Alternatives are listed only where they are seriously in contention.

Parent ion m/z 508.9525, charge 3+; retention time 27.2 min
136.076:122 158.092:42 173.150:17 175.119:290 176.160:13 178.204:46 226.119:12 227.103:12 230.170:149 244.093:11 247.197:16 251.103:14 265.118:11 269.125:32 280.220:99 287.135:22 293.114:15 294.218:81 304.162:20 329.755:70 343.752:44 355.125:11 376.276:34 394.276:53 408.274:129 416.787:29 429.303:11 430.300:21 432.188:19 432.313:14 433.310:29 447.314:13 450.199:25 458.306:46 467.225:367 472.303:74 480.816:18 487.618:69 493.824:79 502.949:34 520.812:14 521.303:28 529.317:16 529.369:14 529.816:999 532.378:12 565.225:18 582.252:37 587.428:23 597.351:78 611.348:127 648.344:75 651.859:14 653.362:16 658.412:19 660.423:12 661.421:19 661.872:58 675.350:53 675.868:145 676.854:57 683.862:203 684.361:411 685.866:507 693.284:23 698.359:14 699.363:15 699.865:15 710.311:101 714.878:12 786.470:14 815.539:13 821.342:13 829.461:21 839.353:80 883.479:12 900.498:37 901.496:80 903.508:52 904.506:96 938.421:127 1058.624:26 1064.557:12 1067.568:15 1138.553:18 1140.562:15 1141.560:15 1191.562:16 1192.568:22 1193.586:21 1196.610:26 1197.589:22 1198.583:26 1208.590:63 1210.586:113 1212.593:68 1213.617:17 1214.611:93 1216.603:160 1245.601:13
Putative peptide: (tmt)-K(tmt)VEQDYER, probability 0.99
Matched intensity: 48%
Protein's organism: Mus musculus
Observed mass: 1523.836 Da
Matched peaks: {"b5++": 529.82, "y3+": 467.23, "y1+": 175.12, "cleaved tag": 230.17, "b7++": 675.87, "b3++": 408.27, "b6++": 611.35, "y7+": 938.42, "imm. Y": 136.08, "y5+": 710.31, "b1++": 294.22, "y6+": 839.35, "b4++": 472.30, "b2++": 343.75, "y1-NH3+": 158.09, "y4+": 582.25, "precursor-H2O+++": 502.95, "b5-NH3++": 521.30, "b5+": 1058.62, "y3-NH3+": 450.20, "b1+": 587.43, "y5-NH3+": 693.28, "y2-NH3+": 287.14, "y2+": 304.16, "y4-NH3+": 565.23, "internal YE": 293.11, "b5-H2O++": 520.81, "b3+": 815.54, "y6-H2O+": 821.34, "internal YE-CO": 265.12, "internal QD": 244.09}

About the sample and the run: The origin of the sample is Mus musculus. Experimental condition: run type: fraction series; material: liver; genotype: Hlcs floxed; time: 24 h fasted; tmt mix: eGFP-injected control and iCre-injected Hlcs liver knockout; fraction: 14. Enzymatic digestion was performed using trypsin. Mass spectrometer Orbitrap Fusion Lumos, fragmentation HCD.